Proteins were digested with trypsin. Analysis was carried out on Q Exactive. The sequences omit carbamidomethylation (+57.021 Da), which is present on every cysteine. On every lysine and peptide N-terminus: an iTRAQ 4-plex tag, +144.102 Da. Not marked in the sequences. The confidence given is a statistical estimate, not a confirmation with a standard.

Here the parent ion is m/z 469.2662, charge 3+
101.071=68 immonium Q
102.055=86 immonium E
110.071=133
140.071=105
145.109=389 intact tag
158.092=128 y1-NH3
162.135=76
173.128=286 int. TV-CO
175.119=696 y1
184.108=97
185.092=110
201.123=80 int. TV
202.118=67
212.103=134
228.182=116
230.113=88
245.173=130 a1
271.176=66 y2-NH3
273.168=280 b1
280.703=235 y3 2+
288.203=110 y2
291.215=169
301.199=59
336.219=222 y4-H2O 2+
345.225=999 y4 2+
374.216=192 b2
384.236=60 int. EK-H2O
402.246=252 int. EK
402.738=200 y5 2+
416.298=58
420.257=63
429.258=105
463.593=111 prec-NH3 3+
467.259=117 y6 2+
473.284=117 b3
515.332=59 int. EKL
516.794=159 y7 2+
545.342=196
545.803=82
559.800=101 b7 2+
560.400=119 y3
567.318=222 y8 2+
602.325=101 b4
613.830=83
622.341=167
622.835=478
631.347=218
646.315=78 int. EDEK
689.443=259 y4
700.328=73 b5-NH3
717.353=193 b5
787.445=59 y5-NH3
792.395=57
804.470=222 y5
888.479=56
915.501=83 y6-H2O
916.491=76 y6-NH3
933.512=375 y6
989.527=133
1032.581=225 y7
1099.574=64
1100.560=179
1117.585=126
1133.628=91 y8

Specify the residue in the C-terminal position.
R (arginine).

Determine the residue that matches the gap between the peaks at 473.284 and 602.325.
gap=129.041; residue=glutamate (E); residue mass=129.043

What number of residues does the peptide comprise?
9 amino acid residues.

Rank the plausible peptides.
QTVEDEKLR [99%]

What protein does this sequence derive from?
Heat shock-related 70 kDa protein 2 (Hspa2, P17156), residues 554 to 562 (shared; other genes: 1).

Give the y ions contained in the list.
y1, y2, y3, y4, y5, y6, y7 and y8.

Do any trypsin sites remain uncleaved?
Missed cleavage count: 1; located after K7.